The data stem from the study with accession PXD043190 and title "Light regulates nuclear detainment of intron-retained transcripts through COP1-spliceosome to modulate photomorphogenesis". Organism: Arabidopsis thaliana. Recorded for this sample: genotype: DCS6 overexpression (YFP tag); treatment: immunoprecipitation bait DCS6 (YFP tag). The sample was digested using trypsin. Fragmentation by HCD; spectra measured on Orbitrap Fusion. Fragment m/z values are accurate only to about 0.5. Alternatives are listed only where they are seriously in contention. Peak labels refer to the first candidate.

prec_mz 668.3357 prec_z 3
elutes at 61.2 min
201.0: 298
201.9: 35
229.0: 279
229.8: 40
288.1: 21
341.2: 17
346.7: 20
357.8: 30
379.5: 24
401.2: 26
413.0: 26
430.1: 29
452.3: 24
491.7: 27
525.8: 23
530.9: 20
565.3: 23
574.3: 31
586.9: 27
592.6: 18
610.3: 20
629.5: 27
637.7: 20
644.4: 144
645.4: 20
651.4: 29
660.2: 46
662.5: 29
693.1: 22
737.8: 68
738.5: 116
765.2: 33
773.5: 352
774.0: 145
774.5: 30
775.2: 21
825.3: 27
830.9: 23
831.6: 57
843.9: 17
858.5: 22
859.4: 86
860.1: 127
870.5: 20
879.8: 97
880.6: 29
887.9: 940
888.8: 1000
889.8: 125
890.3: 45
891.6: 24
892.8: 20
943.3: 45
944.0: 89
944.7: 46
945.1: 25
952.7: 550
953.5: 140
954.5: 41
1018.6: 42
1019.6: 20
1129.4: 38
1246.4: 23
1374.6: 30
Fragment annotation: 288.1 -> y2; 401.2 -> y3; 644.4 -> y5; 1018.6 -> y8; 574.3 -> y9++; 773.5 -> y13++; 830.9 -> y14++; 859.4 -> y15++; 887.9 -> y16++; 952.7 -> y17++; 229.0 -> b2; 1246.4 -> b12; 858.5 -> b16++; 879.8 -> y16-NH3++; 201.0 -> a2 or y3++; 662.5 -> prec-H2O+++; 645.4 -> y5 isotope; 1019.6 -> y8 isotope
Candidate peptides:
- VEGGDAGNRENFINELIR (prob. 0.99)
Theoretical neutral mass: 2001.9868 Da | Mass error: -0.8 ppm | Share of listed intensity explained: 51% | Bonds covered: 11 of 17 | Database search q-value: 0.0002 | Source protein: Large ribosomal subunit protein uL30y (RPL7B, P60040) | Location: 222-239